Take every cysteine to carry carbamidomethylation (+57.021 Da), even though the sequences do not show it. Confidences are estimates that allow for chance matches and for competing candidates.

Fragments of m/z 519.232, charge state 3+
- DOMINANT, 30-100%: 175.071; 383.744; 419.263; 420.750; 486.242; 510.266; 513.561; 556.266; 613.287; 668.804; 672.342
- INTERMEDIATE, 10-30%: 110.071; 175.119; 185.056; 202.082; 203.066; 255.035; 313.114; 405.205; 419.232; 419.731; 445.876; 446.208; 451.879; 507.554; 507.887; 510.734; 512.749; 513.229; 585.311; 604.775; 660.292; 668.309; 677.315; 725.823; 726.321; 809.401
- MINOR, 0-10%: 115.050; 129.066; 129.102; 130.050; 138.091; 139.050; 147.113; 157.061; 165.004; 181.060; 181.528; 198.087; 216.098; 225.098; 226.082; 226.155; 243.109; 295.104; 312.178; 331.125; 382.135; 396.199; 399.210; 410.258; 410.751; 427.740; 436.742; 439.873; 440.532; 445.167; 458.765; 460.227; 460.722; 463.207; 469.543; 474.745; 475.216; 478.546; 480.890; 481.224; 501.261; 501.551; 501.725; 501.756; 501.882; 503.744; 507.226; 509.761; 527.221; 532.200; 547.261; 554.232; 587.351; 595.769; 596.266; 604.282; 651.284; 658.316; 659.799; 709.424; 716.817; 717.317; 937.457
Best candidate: DSQNSSQHSVSSHR
Confidence: very strong
PTMs: none | Formula: C59H94N24O26 | Share of listed intensity explained: 56% | Bond coverage: 13 of 13 | Protein: Membrane-associated guanylate kinase, WW and PDZ domain-containing protein 1 (MAGI1, Q96QZ7) | Precursor neutral mass: 1554.674 Da | Residues whose order the peaks leave open: none
Labelled peaks: {"175.12": "y(1)+ +R", "312.18": "y(2)+ +H", "399.21": "y(3)+ +S", "486.24": "y(4)+ +S", "585.31": "y(5)+ +V", "672.34": "y(6)+ +S", "809.40": "y(7)+ +H", "405.21": "y(7)++", "937.46": "y(8)+ +Q", "512.75": "y(9)++ +S", "556.27": "y(10)++ +S", "613.29": "y(11)++ +N", "677.32": "y(12)++ +Q", "451.88": "y(12)+++", "480.89": "y(13)+++ +S", "203.07": "b(2)+ +DS", "331.13": "b(3)+ +Q", "445.17": "b(4)+ +N", "532.20": "b(5)+ +S", "396.20": "y(7)-H2O++", "460.23": "y(8)-H2O++", "460.72": "y(8)-NH3++", "503.74": "y(9)-H2O++", "547.26": "y(10)-H2O++", "604.28": "y(11)-H2O++", "604.78": "y(11)-NH3++", "668.31": "y(12)-H2O++", "668.80": "y(12)-NH3++", "185.06": "b(2)-H2O+", "313.11": "b(3)-H2O+", "175.07": "a(2)+", "513.23": "precursor-H2O+++", "513.56": "precursor-NH3+++", "198.09": "int. SQ-H2O", "202.08": "int. NS", "216.10": "int. SQ", "225.10": "int. HS", "243.11": "int. QN", "110.07": "Imm-H", "481.22": "y(13)+++ isotope"}

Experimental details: This one is from Homo sapiens. The study improves an in vivo crosslinking mass spectrometry workflow using the azide-tagged crosslinker DSBSO, combining affinity enrichment on DBCO magnetic beads with size exclusion chromatography to map protein-protein interactions. Whole K562 cells or their nuclear extracts were crosslinked in replicates, and several SEC fractions per sample were analysed by LC-MS. The sample: strain: K562; material: whole cells; treatment: in vivo crosslinking with DSBSO; dose: 2 mM DSBSO; extract: DBCO bead affinity enrichment of crosslinked peptides, size exclusion fractionation; fraction: SEC fraction 10. Peptides were generated by digestion with trypsin. Instrument and fragmentation method: Orbitrap Eclipse, HCD.